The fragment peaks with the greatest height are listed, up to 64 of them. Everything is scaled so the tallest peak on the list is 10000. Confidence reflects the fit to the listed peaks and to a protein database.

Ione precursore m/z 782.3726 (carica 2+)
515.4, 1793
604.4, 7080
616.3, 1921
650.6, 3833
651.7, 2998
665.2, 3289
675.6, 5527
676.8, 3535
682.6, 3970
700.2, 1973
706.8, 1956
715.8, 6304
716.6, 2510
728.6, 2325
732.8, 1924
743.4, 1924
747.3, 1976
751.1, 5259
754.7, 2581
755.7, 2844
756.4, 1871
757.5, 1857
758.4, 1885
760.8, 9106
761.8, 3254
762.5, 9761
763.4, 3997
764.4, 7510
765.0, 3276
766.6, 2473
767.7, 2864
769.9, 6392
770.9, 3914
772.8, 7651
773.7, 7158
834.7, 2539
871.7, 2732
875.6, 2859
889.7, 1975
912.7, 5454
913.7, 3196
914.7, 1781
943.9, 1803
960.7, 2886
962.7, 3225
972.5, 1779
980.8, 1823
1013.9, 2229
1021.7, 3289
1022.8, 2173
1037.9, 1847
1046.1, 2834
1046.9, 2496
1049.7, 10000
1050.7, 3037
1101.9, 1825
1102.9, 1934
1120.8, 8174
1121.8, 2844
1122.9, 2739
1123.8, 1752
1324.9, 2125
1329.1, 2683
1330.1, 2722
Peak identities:
y(5): 604.4
y(6): 675.6
y(7): 762.5
y(8): 875.6
y(9): 962.7
y(10): 1049.7
y(11): 1120.8
y(13)(2+): 682.6
b(5): 515.4
b(9): 889.7
b(10): 960.7
b(9)-18: 871.7
y(7) iso1: 763.4
y(10) iso1: 1050.7
y(11) iso1: 1121.8
Possible sequences: {"SLGWASSLSAGENER": 0.99}
PTMs: none | Formula: C65H102N20O25 | Error: -1.2 ppm | Matched intensity: 31% | Backbone bonds with an ion: 8 of 14 | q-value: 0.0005 | Measured neutral mass: 1562.731 Da

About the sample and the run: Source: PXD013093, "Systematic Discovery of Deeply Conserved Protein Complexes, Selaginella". Species of origin: Selaginella moellendorffii. Enzyme: trypsin. MS instrument: Orbitrap Fusion Lumos. Fragments were measured at unit resolution, so match them within 0.5 m/z.